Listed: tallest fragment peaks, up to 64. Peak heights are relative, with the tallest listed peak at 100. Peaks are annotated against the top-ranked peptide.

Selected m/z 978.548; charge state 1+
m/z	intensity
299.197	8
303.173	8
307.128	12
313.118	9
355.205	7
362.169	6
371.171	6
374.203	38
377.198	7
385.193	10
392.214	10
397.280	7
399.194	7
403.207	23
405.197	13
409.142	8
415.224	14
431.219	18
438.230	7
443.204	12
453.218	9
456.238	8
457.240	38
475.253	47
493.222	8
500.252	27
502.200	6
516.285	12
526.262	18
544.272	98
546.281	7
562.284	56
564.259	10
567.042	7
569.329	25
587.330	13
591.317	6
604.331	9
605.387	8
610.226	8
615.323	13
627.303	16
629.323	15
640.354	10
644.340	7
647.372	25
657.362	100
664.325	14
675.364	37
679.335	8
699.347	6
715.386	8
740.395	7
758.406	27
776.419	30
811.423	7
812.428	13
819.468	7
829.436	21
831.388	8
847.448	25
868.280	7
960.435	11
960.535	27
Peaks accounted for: 657.36 (b6-H2O), 544.27 (b5-H2O), 562.28 (b5), 475.25 (b4), 374.20 (b3), 457.24 (b4-H2O), 675.36 (b6), 776.42 (b7), 960.54 (precursor-H2O), 758.41 (b7-H2O), 847.45 (b8), 647.37 (a6), 829.44 (b8-H2O), 587.33 (y6-H2O)
Candidates, best first:
1. PYLTSITAL: confident
PTMs: none | Elemental formula: C46H75N9O14 | Matched intensity: 53% | Cleavages seen: 6 of 8 | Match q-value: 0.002 | From protein: Microtubule-associated protein 1A (MAP1A, P78559) | Protein positions: 242-250 | Organism: Homo sapiens | Observed mass: 977.541 Da

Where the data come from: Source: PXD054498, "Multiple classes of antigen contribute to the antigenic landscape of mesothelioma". Sample: Homo sapiens. Sample conditions: material: pleural effusion cells; clinical group: epithelioid malignant pleural mesothelioma; extract: HLA class I peptides (W6/32 immunoprecipitation). Protease digestion: not performed. Spectra from Bruker Daltonics timsTOF series.